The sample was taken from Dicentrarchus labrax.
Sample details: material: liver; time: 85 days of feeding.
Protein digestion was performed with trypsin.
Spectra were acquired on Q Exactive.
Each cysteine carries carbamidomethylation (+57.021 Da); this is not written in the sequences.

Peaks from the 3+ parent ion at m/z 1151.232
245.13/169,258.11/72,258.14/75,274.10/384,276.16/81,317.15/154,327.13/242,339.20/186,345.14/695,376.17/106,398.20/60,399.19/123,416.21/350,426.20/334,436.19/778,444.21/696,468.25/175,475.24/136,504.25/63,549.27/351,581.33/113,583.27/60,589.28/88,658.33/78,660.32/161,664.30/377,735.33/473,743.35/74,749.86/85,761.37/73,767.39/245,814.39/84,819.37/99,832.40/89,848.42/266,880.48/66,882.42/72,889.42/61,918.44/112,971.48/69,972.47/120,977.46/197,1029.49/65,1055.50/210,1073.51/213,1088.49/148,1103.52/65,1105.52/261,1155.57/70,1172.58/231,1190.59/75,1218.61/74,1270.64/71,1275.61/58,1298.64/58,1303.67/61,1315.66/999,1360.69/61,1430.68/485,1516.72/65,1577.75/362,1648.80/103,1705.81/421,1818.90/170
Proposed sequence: SEGAVPFMVNATAGTTVLGAFDPIQEIADICEK
How sure: confident, 99%
Lower-ranked matches: none found
Modified residues: only the fixed ones | Chemical formula: C151H239N37O51S2 | Calculated monoisotopic mass: 3450.6687 Da | Explained intensity: 81% | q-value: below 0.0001 | Protein's organism: Dicentrarchus labrax | Residues the ladder does not order: S1-G3, P6-M8, N10-A11, T12-A13, G14-V17, E32-K33
Identified fragments:
- internal PF, 245.13
- internal QE, 258.11
- y2-H2O, 258.14
- b3, 274.10
- y2, 276.16
- a4, 317.15
- b4-H2O, 327.13
- internal PIQ, 339.20
- b4, 345.14
- internal PFM, 376.17
- a5, 416.21
- b5-H2O, 426.20
- y3, 436.19
- b5, 444.21
- internal PIQE, 468.25
- internal VPFM, 475.24
- y4, 549.27
- internal PIQEI, 581.33
- internal PFMVN, 589.28
- y11 2+, 658.33
- internal PFMVNA, 660.32
- y5, 664.30
- y6, 735.33
- b8, 819.37
- y7, 848.42
- b9, 918.44
- y8, 977.46
- y9-NH3, 1088.49
- b11, 1103.52
- y9, 1105.52
- y10, 1218.61
- b13, 1275.61
- y11, 1315.66
- y12, 1430.68
- b16-H2O, 1516.72
- y13, 1577.75
- y14, 1648.80
- y15, 1705.81
- y16, 1818.90